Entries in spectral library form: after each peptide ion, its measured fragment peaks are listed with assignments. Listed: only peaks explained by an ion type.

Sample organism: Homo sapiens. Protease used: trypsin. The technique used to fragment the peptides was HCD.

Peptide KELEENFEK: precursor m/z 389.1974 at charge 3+
(120.082, 59) imm F,
(129.103, 95) y1-H2O,
(130.087, 35) y1-NH3,
(147.114, 39) y1,
(240.136, 79) b2-H2O,
(249.125, 13) int. FE-CO,
(258.146, 100) b2,
(276.156, 26) y2,
(277.120, 11) int. FE,
(353.220, 41) b3-H2O,
(371.232, 53) b3,
(423.226, 39) y3,
(482.261, 17) b4-H2O,
(500.275, 15) b4,
(520.241, 24) y4-NH3,
(537.268, 24) y4,
(611.310, 8) b5-H2O,
(649.290, 15) y5-NH3
Estimated confidence: 98%

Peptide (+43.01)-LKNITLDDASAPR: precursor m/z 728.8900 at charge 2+
(129.103, 27) a1,
(200.140, 9) int. NI-CO,
(228.136, 6) int. NI,
(268.166, 18) b2-NH3,
(272.172, 14) y2,
(285.192, 44) b2,
(356.230, 7) int. KNI,
(382.210, 27) b3-NH3,
(399.236, 34) b3,
(501.282, 31) y5,
(616.308, 17) y6,
(731.336, 32) y7,
(844.419, 38) y8,
(945.464, 100) y9,
(1058.555, 27) y10,
(1155.562, 7) y11-NH3,
(1172.594, 96) y11
Estimated confidence: 98%